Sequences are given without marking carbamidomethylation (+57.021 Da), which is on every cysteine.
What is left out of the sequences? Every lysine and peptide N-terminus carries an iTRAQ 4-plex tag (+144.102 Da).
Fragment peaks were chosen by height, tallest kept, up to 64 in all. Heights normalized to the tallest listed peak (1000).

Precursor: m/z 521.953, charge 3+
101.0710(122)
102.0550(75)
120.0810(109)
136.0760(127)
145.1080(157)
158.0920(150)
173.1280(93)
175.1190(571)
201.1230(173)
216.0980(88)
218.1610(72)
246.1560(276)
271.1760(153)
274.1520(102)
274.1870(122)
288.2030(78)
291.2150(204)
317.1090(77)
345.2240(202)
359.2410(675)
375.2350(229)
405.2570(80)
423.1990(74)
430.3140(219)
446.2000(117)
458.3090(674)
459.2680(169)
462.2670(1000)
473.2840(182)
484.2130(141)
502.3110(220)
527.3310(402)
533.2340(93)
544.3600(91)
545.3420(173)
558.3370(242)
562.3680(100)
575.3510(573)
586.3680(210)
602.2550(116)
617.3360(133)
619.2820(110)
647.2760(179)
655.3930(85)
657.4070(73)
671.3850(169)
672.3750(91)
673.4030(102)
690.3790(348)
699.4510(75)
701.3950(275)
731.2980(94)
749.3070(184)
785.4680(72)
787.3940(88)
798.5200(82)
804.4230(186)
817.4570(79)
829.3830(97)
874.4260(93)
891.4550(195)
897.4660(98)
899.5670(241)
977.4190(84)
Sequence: TLVSQSNDLSSLR
Match confidence: 99%
Elemental formula: C62[13C]3H114N19[15N]O24
Intensity explained: 59%
Bonds covered: 12 of 12
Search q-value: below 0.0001
Source protein: Sperm acrosome-associated protein 9 (Spaca9, Q7TPM5)
Organism: Mus musculus
Stretches of unproven order: none
Assigned peaks: imm. Q at 101.0710; intact tag at 145.1080; y1-NH3 at 158.0920; internal LS-CO at 173.1280; y1 at 175.1190; internal LS at 201.1230; internal SQ at 216.0980; a1 at 218.1610; b1 at 246.1560; y2-NH3 at 271.1760; y2 at 288.2030; internal SND at 317.1090; b2 at 359.2410; y3 at 375.2350; a3 at 430.3140; b3 at 458.3090; y4 at 462.2670; b4-H2O at 527.3310; b4 at 545.3420; y5 at 575.3510; b5-H2O at 655.3930; b5 at 673.4030; y6 at 690.3790; y7-NH3 at 787.3940; y7 at 804.4230; y8-NH3 at 874.4260; y8 at 891.4550

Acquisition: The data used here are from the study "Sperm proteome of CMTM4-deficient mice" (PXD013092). The sample material stems from Mus musculus. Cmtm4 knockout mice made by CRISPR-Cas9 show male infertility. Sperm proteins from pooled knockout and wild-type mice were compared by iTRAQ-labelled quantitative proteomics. Sample conditions: material: sperm; itraq mix: Cmtm4 knockout and wild type. The digesting enzyme was trypsin. Which instrument? Q Exactive.